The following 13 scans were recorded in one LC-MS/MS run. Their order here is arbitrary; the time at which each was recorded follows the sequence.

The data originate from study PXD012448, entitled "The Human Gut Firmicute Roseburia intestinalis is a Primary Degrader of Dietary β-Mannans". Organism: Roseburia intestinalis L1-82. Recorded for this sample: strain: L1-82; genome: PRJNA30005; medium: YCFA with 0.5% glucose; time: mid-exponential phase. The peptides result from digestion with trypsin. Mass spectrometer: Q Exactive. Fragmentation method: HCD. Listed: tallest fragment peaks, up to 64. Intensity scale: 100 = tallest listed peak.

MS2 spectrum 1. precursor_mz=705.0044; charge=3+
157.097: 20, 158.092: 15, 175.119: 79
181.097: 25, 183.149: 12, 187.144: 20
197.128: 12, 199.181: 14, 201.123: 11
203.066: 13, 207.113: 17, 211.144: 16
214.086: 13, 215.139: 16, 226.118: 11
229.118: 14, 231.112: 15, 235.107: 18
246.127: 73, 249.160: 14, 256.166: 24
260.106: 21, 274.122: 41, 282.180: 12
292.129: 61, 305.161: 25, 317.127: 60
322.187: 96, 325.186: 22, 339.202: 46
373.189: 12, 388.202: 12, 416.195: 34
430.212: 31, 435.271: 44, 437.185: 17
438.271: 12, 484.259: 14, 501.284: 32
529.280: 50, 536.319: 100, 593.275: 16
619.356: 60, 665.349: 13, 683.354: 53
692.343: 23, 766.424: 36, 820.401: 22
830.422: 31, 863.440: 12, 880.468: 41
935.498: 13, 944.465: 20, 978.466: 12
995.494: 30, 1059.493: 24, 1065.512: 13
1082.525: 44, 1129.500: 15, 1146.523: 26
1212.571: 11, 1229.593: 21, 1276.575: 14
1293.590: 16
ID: VGVC(+57.02)IYQFSDNFM(+15.99)TLFR 0.99
Peaks accounted for:
m/z 157.097: b2
m/z 158.092: y1-NH3
m/z 175.119: y1
m/z 187.144: internal-TL-CO
m/z 197.128: internal-TL-H2O
m/z 203.066: internal-SD
m/z 207.113: internal-FS-CO
m/z 215.139: internal-TL
m/z 235.107: internal-FS
m/z 246.127: internal-C(+57.02)I-CO
m/z 256.166: b3
m/z 260.106: internal-VC(+57.02)
m/z 274.122: internal-C(+57.02)I
m/z 292.129: internal-YQ
m/z 305.161: y2-NH3
m/z 317.127: internal-GVC(+57.02)
m/z 322.187: y2
m/z 373.189: internal-VC(+57.02)I
m/z 388.202: a4
m/z 416.195: b4
m/z 430.212: internal-GVC(+57.02)I
m/z 435.271: y3
m/z 437.185: internal-C(+57.02)IY
m/z 501.284: a5
m/z 529.280: b5
m/z 536.319: y4
m/z 619.356: y5-CH4SO
m/z 665.349: y5-H2O
m/z 683.354: y5
m/z 692.343: b6
m/z 766.424: y6-CH4SO
m/z 820.401: b7
m/z 830.422: y6
m/z 880.468: y7-CH4SO
m/z 944.465: y7
m/z 995.494: y8-CH4SO
m/z 1059.493: y8
m/z 1082.525: y9-CH4SO
m/z 1129.500: y9-NH3
m/z 1146.523: y9
m/z 1229.593: y10-CH4SO
m/z 1276.575: y10-NH3
m/z 1293.590: y10
Retention time: 61.0 min

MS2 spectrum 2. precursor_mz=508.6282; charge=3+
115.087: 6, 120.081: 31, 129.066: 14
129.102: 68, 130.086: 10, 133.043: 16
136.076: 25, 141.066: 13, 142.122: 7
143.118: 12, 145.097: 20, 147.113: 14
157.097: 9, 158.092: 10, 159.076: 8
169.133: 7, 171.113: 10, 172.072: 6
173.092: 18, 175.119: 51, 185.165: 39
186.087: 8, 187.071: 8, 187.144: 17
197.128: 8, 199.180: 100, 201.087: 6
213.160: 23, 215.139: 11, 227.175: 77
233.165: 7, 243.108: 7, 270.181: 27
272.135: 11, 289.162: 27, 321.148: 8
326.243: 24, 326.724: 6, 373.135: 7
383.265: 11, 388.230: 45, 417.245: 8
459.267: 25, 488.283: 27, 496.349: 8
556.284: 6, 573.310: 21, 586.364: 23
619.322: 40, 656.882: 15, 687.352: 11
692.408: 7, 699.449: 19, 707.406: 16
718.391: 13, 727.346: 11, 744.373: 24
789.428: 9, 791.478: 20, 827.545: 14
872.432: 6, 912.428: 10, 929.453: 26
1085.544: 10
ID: IIVIGVGGAGNNAVNR 0.99
Peaks accounted for:
m/z 129.066: internal-GA
m/z 129.102: internal-GV-CO
m/z 143.118: internal-IG-CO
m/z 157.097: internal-GV
m/z 158.092: y1-NH3
m/z 171.113: internal-IG
m/z 172.072: internal-GN
m/z 175.119: y1
m/z 185.165: internal-IV-CO
m/z 186.087: internal-NA
m/z 199.180: a2
m/z 213.160: internal-IV
m/z 227.175: b2
m/z 243.108: internal-AGN
m/z 270.181: internal-VIG
m/z 272.135: y2-NH3
m/z 289.162: y2
m/z 326.243: b3
m/z 383.265: internal-IVIG
m/z 388.230: y3
m/z 459.267: y4
m/z 496.349: b5
m/z 556.284: y5-NH3
m/z 573.310: y5
m/z 687.352: y6
m/z 727.346: y7-NH3
m/z 744.373: y7
m/z 872.432: y9
m/z 912.428: y10-NH3
m/z 929.453: y10
m/z 1085.544: y12
Retention time: 30.1 min

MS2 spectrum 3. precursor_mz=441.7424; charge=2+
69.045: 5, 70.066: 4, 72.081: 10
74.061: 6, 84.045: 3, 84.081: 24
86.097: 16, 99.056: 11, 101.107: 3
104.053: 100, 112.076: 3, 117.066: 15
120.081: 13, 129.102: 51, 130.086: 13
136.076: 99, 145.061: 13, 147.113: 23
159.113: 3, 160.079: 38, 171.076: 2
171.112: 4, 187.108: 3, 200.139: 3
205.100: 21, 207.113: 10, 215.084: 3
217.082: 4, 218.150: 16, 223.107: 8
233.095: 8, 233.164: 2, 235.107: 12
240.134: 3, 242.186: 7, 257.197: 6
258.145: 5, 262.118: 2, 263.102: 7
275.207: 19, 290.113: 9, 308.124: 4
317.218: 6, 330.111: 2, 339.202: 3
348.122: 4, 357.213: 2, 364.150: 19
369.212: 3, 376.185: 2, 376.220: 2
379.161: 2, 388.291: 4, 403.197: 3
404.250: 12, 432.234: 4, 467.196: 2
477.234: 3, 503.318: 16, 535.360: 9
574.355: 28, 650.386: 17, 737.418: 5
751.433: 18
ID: MTDFIKK 0.99
Peaks accounted for:
m/z 74.061: imm T
m/z 84.081: imm K-NH3
m/z 86.097: imm L/I
m/z 101.107: imm K
m/z 104.053: imm M
m/z 120.081: imm F
m/z 129.102: y1-H2O
m/z 130.086: y1-NH3
m/z 147.113: y1
m/z 205.100: a2
m/z 215.084: b2-H2O
m/z 233.095: b2
m/z 257.197: y2-H2O
m/z 275.207: y2
m/z 330.111: b3-H2O
m/z 348.122: b3
m/z 364.150: internal-TDF
m/z 376.185: internal-DFI
m/z 376.220: y6++
m/z 388.291: y3
m/z 477.234: internal-TDFI
m/z 535.360: y4
m/z 650.386: y5
m/z 751.433: y6
Retention time: 15.3 min

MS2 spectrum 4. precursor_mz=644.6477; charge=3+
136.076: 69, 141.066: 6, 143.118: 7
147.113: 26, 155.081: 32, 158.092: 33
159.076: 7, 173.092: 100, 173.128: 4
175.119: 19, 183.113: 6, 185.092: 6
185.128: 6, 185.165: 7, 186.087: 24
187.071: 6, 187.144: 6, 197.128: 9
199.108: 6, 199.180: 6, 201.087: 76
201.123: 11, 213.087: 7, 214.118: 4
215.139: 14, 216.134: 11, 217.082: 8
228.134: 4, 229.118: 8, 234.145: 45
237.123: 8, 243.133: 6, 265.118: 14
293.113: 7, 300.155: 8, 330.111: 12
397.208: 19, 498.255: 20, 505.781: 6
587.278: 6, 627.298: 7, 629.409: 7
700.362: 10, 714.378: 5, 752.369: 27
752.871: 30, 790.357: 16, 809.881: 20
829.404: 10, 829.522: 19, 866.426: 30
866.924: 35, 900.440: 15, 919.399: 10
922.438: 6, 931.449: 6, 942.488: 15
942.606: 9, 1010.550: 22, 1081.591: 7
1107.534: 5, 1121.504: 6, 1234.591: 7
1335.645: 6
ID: AELDSRVEIEYETYSK 0.99
Peaks accounted for:
m/z 136.076: imm Y
m/z 147.113: y1
m/z 173.092: a2
m/z 199.108: y3++
m/z 201.087: b2
m/z 201.123: internal-LD-CO
m/z 215.139: internal-EL-CO
m/z 216.134: y2-H2O
m/z 229.118: internal-LD
m/z 234.145: y2
m/z 237.123: internal-TY-CO
m/z 243.133: internal-EL
m/z 265.118: internal-TY
m/z 293.113: internal-EY
m/z 397.208: y3
m/z 498.255: y4
m/z 627.298: y5
m/z 752.369: y12++
m/z 752.871: y12++ isotope
m/z 790.357: y6
m/z 809.881: y13++
m/z 866.426: y14++
m/z 866.924: y14++ isotope
m/z 900.440: b8
m/z 919.399: y7
m/z 922.438: y15-NH3++
Retention time: 27.8 min

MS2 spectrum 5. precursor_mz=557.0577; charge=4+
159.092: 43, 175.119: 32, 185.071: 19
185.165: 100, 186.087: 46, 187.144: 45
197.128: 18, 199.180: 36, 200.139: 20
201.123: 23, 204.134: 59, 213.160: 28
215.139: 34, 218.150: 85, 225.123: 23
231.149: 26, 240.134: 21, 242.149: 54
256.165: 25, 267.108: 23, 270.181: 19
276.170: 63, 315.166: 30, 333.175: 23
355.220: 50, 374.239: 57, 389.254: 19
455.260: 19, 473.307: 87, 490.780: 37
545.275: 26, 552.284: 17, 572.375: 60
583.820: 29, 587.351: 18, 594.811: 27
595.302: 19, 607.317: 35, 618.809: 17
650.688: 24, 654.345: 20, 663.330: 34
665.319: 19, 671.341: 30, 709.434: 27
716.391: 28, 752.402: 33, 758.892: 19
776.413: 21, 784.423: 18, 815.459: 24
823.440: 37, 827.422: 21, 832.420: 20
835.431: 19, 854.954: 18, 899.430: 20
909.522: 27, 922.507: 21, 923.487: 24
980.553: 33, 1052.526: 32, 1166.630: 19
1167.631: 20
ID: FKLQEGEKVWAAEHVVGVAK 0.99
Peaks accounted for:
m/z 159.092: imm W
m/z 200.139: y2-H2O
m/z 201.123: y2-NH3
m/z 218.150: y2
m/z 242.149: internal-LQ
m/z 256.165: internal-VVG
m/z 267.108: internal-EH
m/z 276.170: b2
m/z 315.166: b5-NH3++
m/z 355.220: y7++
m/z 374.239: y4
m/z 389.254: b3
m/z 455.260: y9++
m/z 473.307: y5
m/z 490.780: y10++
m/z 572.375: y6
m/z 583.820: y11++
m/z 650.688: y18+++
m/z 709.434: y7
m/z 758.892: b13++
m/z 827.422: b14++
m/z 832.420: b7
m/z 854.954: y16++
m/z 909.522: y9
m/z 980.553: y10
m/z 1166.630: y11
m/z 1167.631: y11 isotope
Retention time: 26.7 min

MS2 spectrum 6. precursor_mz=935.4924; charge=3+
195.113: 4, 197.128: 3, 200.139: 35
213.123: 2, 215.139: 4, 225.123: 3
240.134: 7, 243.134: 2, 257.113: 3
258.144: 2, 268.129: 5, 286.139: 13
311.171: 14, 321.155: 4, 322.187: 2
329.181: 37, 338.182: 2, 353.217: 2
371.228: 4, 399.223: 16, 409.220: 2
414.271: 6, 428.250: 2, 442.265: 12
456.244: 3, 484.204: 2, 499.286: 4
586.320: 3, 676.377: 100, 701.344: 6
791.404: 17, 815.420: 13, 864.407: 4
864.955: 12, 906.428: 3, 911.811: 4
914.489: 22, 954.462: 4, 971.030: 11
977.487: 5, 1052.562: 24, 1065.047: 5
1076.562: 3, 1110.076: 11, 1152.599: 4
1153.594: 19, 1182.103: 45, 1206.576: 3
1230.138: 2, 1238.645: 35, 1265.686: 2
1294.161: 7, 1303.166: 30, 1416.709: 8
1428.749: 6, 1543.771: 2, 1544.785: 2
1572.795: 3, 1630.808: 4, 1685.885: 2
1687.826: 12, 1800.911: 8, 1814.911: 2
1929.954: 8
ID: AKELGSDYIVVGRPITQADDPVAAYR 0.99
Peaks accounted for:
m/z 197.128: internal-PV
m/z 200.139: b2
m/z 213.123: b4-NH3++
m/z 215.139: internal-IT
m/z 225.123: internal-EL-H2O
m/z 240.134: internal-KE-H2O
m/z 243.134: internal-EL
m/z 258.144: internal-KE
m/z 311.171: b3-H2O
m/z 321.155: y2-NH3
m/z 329.181: b3
m/z 338.182: y2
m/z 353.217: internal-KEL-H2O
m/z 371.228: internal-KEL
m/z 409.220: y3
m/z 414.271: a4
m/z 428.250: internal-KELG
m/z 442.265: b4
m/z 499.286: b5
m/z 586.320: b6
m/z 676.377: y6
m/z 701.344: b7
m/z 791.404: y7
m/z 815.420: y15++
m/z 864.407: b8
m/z 864.955: y16++
m/z 906.428: y8
m/z 911.811: y25+++
m/z 971.030: y18++
m/z 977.487: b9
m/z 1052.562: y19++
m/z 1065.047: b20++
m/z 1076.562: b10
m/z 1110.076: y20++
m/z 1153.594: y21++
m/z 1182.103: y22++
m/z 1206.576: y11
m/z 1230.138: y23-NH3++
m/z 1238.645: y23++
m/z 1294.161: y24-H2O++
m/z 1303.166: y24++
m/z 1416.709: y13
Retention time: 33.2 min

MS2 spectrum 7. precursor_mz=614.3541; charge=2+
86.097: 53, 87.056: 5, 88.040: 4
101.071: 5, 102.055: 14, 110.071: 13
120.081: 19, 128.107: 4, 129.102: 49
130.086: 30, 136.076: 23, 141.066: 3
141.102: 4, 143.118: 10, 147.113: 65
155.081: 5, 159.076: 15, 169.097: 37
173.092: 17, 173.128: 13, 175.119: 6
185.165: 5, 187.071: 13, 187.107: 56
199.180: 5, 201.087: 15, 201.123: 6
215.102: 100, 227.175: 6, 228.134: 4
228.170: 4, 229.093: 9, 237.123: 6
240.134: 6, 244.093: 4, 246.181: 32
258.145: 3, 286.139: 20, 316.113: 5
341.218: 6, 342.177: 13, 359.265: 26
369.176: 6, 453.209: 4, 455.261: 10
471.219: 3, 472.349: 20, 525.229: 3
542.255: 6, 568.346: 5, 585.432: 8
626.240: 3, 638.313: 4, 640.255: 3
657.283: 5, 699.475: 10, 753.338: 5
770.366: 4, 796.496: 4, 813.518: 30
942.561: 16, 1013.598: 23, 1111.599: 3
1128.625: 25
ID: VDAENNLLLVK 0.99
Peaks accounted for:
m/z 86.097: imm L/I
m/z 87.056: imm N
m/z 88.040: imm D
m/z 102.055: imm E
m/z 129.102: y1-H2O
m/z 130.086: y1-NH3
m/z 147.113: y1
m/z 159.076: internal-DA-CO
m/z 173.092: internal-AE-CO
m/z 187.071: internal-DA
m/z 187.107: a2
m/z 199.180: internal-LL-CO
m/z 201.087: internal-AE
m/z 215.102: b2
m/z 227.175: internal-LL
m/z 228.134: internal-NL
m/z 228.170: y2-H2O
m/z 229.093: internal-NN
m/z 244.093: internal-EN
m/z 246.181: y2
m/z 258.145: a3
m/z 286.139: b3
m/z 316.113: internal-DAE
m/z 341.218: internal-NLL
m/z 342.177: internal-NNL
m/z 359.265: y3
m/z 455.261: internal-NNLL
m/z 471.219: internal-ENNL
m/z 472.349: y4
m/z 585.432: y5
m/z 626.240: b6-NH3
m/z 699.475: y6
m/z 796.496: y7-NH3
m/z 813.518: y7
m/z 942.561: y8
m/z 1013.598: y9
m/z 1111.599: y10-NH3
m/z 1128.625: y10
Retention time: 32.3 min

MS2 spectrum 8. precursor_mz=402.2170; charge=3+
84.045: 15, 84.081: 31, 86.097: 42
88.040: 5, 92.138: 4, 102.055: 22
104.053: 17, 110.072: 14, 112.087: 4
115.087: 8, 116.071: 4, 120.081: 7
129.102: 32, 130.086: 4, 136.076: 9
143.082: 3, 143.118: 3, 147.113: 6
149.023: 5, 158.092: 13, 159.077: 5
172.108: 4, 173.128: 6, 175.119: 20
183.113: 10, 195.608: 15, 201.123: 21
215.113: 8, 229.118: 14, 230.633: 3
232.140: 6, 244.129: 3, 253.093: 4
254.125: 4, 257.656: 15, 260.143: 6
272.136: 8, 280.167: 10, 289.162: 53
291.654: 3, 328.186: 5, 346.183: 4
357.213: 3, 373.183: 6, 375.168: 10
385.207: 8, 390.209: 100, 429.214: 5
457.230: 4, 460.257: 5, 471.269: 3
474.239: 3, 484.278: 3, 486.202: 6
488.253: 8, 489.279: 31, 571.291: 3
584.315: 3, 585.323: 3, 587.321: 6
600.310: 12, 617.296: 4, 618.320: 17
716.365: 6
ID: MKDIVEVTGGR 0.98
Peaks accounted for:
m/z 84.045: imm E-H2O
m/z 84.081: imm K-NH3
m/z 86.097: imm L/I
m/z 88.040: imm D
m/z 102.055: imm E
m/z 104.053: imm M
m/z 112.087: imm R-NH3
m/z 158.092: y1-NH3
m/z 159.077: internal-TG
m/z 173.128: internal-VT-CO
m/z 175.119: y1
m/z 183.113: internal-VT-H2O
m/z 195.608: y4++
m/z 201.123: internal-VT
m/z 215.113: y2-NH3
m/z 229.118: internal-DI
m/z 232.140: y2
m/z 244.129: internal-KD
m/z 260.143: b2
m/z 272.136: y3-NH3
m/z 289.162: y3
m/z 328.186: internal-DIV
m/z 357.213: internal-KDI
m/z 373.183: y4-NH3
m/z 375.168: b3
m/z 390.209: y4
m/z 457.230: internal-DIVE
m/z 460.257: a4
m/z 471.269: y5-H2O
m/z 488.253: b4
m/z 489.279: y5
m/z 587.321: b5
m/z 600.310: y6-H2O
m/z 618.320: y6
m/z 716.365: b6
Retention time: 17.7 min

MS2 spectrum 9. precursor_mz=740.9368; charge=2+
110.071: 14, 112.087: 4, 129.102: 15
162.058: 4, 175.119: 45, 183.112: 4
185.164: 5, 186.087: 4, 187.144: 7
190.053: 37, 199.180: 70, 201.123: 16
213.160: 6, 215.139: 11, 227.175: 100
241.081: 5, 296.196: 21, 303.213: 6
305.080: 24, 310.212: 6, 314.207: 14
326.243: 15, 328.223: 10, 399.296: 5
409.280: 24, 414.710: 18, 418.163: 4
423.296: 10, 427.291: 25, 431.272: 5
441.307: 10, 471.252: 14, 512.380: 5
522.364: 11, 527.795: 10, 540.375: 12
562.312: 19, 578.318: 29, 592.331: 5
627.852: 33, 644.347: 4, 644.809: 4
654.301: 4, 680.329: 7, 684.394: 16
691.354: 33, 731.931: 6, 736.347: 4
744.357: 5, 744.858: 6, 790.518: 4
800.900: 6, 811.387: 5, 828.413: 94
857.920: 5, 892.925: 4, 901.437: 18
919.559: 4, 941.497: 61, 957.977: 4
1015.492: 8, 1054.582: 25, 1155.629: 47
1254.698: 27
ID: ILVTLLHEMQKR 0.99
Peaks accounted for:
m/z 110.071: imm H
m/z 112.087: imm R-NH3
m/z 175.119: y1
m/z 183.112: internal-VT-H2O
m/z 185.164: internal-LV-CO
m/z 187.144: internal-TL-CO
m/z 199.180: a2
m/z 201.123: internal-VT
m/z 213.160: internal-LV
m/z 215.139: internal-TL
m/z 227.175: b2
m/z 296.196: internal-LVT-H2O
m/z 303.213: y2
m/z 310.212: internal-TLL-H2O
m/z 314.207: internal-LVT
m/z 326.243: b3
m/z 328.223: internal-TLL
m/z 399.296: a4
m/z 409.280: b4-H2O
m/z 414.710: y6++
m/z 427.291: b4
m/z 431.272: y3
m/z 471.252: y7++
m/z 512.380: a5
m/z 522.364: b5-H2O
m/z 527.795: y8++
m/z 540.375: b5
m/z 562.312: y4
m/z 578.318: y9++
m/z 627.852: y10++
m/z 684.394: y11++
m/z 691.354: y5
m/z 731.931: prec-H2O++
m/z 790.518: b7
m/z 811.387: y6-NH3
m/z 828.413: y6
m/z 919.559: b8
m/z 941.497: y7
m/z 1054.582: y8
m/z 1155.629: y9
m/z 1254.698: y10
Retention time: 26.5 min

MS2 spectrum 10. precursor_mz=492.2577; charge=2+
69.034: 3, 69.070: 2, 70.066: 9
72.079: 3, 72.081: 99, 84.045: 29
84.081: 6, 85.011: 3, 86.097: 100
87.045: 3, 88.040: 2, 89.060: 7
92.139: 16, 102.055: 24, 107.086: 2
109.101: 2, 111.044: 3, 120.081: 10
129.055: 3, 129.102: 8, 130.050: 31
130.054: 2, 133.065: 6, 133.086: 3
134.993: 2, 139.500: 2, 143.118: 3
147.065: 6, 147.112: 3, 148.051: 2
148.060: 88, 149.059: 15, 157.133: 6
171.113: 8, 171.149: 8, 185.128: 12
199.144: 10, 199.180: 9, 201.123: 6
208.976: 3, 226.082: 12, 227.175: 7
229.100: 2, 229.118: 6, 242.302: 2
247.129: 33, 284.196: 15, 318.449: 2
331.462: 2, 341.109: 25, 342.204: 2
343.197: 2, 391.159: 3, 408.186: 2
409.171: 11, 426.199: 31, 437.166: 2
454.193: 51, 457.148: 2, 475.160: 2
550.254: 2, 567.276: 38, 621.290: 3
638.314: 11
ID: (-17.03)-QNDILAVVE 0.99
Peaks accounted for:
m/z 72.081: imm V
m/z 84.045: a1
m/z 86.097: imm L/I
m/z 88.040: imm D
m/z 102.055: imm E
m/z 130.050: y1-H2O
m/z 143.118: internal-AV-CO
m/z 148.060: y1
m/z 157.133: internal-LA-CO
m/z 171.113: internal-AV
m/z 171.149: internal-VV-CO
m/z 185.128: internal-LA
m/z 199.144: internal-VV
m/z 199.180: internal-IL-CO
m/z 226.082: b2
m/z 227.175: internal-IL
m/z 229.118: y2-H2O
m/z 247.129: y2
m/z 284.196: internal-LAV
m/z 341.109: b3
m/z 342.204: internal-DIL
m/z 426.199: a4
m/z 437.166: b4-NH3
m/z 454.193: b4
m/z 550.254: b5-NH3
m/z 567.276: b5
m/z 621.290: b6-NH3
m/z 638.314: b6
Retention time: 74.2 min

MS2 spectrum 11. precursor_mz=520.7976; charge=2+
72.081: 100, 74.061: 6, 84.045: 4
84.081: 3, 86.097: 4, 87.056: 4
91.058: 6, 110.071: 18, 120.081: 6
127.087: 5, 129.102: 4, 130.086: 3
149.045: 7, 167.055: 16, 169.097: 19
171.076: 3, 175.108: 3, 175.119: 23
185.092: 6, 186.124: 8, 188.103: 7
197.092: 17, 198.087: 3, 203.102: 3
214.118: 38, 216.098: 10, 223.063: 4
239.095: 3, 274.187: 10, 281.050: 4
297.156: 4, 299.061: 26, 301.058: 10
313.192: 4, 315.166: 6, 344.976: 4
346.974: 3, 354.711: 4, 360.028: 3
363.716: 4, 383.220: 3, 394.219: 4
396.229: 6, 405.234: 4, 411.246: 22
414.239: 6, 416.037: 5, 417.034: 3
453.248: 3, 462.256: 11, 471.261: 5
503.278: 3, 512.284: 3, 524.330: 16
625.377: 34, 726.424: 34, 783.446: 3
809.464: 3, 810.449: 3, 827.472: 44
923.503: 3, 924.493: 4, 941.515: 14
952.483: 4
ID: VNTTTLHVR 0.99
Peaks accounted for:
m/z 72.081: imm V
m/z 74.061: imm T
m/z 86.097: imm L/I
m/z 87.056: imm N
m/z 110.071: imm H
m/z 175.108: internal-TT-CO
m/z 175.119: y1
m/z 185.092: internal-TT-H2O
m/z 186.124: a2
m/z 188.103: internal-NT-CO
m/z 197.092: b2-NH3
m/z 198.087: internal-NT-H2O
m/z 203.102: internal-TT
m/z 214.118: b2
m/z 216.098: internal-NT
m/z 274.187: y2
m/z 297.156: b3-H2O
m/z 313.192: y5++
m/z 315.166: b3
m/z 354.711: y6-H2O++
m/z 363.716: y6++
m/z 394.219: y3-NH3
m/z 405.234: y7-H2O++
m/z 411.246: y3
m/z 414.239: y7++
m/z 453.248: internal-TTLH
m/z 462.256: y8-H2O++
m/z 471.261: y8++
m/z 512.284: prec-NH3++
m/z 524.330: y4
m/z 625.377: y5
m/z 726.424: y6
m/z 809.464: y7-H2O
m/z 810.449: y7-NH3
m/z 827.472: y7
m/z 923.503: y8-H2O
m/z 924.493: y8-NH3
m/z 941.515: y8
Retention time: 14.0 min

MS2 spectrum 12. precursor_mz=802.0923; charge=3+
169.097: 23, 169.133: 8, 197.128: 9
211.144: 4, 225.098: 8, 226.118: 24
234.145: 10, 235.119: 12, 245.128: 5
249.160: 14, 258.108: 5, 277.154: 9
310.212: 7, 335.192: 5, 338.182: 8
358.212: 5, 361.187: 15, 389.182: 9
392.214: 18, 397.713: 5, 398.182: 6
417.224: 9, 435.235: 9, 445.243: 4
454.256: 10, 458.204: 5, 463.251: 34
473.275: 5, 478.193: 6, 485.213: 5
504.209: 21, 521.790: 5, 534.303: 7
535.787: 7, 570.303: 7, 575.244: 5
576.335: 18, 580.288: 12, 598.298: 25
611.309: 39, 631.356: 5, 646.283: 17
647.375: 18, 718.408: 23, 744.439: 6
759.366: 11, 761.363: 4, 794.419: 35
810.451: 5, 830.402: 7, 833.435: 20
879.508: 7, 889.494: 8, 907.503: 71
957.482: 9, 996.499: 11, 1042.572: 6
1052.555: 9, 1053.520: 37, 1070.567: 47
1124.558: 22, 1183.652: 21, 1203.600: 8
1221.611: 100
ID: YPHSLPVIYLPAGYDAAIAGTSK 0.99
Peaks accounted for:
m/z 169.097: internal-PA
m/z 169.133: internal-PV-CO
m/z 197.128: internal-PV
m/z 211.144: internal-LP
m/z 225.098: internal-HS
m/z 226.118: internal-PAG
m/z 234.145: y2
m/z 235.119: internal-PH
m/z 249.160: internal-IY-CO
m/z 258.108: internal-DAA
m/z 277.154: internal-IY
m/z 310.212: internal-LPV
m/z 335.192: y3
m/z 338.182: internal-HSL
m/z 389.182: internal-PAGY
m/z 392.214: y4
m/z 397.713: b7++
m/z 398.182: b3
m/z 417.224: y9++
m/z 435.235: internal-PHSL
m/z 445.243: y5-H2O
m/z 454.256: b8++
m/z 463.251: y5
m/z 473.275: internal-PVIY
m/z 485.213: b4
m/z 504.209: internal-PAGYD
m/z 535.787: b9++
m/z 570.303: a5
m/z 575.244: internal-PAGYDA
m/z 576.335: y6
m/z 580.288: b5-H2O
m/z 598.298: b5
m/z 611.309: y13++
m/z 631.356: internal-PHSLPV
m/z 647.375: y7
m/z 718.408: y8
m/z 794.419: b7
m/z 833.435: y9
m/z 879.508: a8
m/z 889.494: b8-H2O
m/z 907.503: b8
m/z 996.499: y10
m/z 1042.572: a9
m/z 1052.555: b9-H2O
m/z 1053.520: y11
m/z 1070.567: b9
m/z 1124.558: y12
m/z 1183.652: b10
m/z 1203.600: y13-H2O
m/z 1221.611: y13
Retention time: 45.8 min

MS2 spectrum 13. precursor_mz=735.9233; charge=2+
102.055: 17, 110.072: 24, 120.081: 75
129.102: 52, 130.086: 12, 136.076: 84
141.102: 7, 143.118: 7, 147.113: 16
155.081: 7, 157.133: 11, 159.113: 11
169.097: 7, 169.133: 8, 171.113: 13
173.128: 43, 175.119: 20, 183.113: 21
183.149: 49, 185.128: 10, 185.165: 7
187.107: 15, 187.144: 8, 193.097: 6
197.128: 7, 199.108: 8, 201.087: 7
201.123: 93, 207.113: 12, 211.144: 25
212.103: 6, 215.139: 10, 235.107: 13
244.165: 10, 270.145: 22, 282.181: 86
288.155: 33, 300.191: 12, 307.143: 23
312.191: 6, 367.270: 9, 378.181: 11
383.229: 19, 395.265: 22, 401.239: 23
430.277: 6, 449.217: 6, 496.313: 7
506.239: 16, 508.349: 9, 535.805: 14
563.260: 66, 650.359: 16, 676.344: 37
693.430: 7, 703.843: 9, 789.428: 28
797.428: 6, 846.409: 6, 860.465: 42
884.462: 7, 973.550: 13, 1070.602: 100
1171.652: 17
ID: ISVTPIALIGGAAC(+57.02)K 0.99
Peaks accounted for:
m/z 129.102: y1-H2O
m/z 130.086: y1-NH3
m/z 143.118: internal-IG-CO
m/z 147.113: y1
m/z 157.133: internal-IA-CO
m/z 159.113: internal-SV-CO
m/z 169.097: internal-SV-H2O
m/z 171.113: internal-IG
m/z 173.128: a2
m/z 183.113: b2-H2O
m/z 183.149: internal-PI-CO
m/z 185.128: internal-IA
m/z 187.107: internal-SV
m/z 199.108: internal-TP
m/z 201.123: b2
m/z 211.144: internal-PI
m/z 270.145: internal-SVT-H2O
m/z 282.181: b3-H2O
m/z 288.155: internal-SVT
m/z 300.191: b3
m/z 307.143: y2
m/z 312.191: internal-TPI
m/z 378.181: y3
m/z 383.229: b4-H2O
m/z 395.265: internal-PIAL
m/z 401.239: b4
m/z 449.217: y4
m/z 506.239: y5
m/z 508.349: internal-PIALI
m/z 535.805: y11++
m/z 563.260: y6
m/z 676.344: y7
m/z 789.428: y8
m/z 860.465: y9
m/z 973.550: y10
m/z 1070.602: y11
m/z 1171.652: y12
Retention time: 44.9 min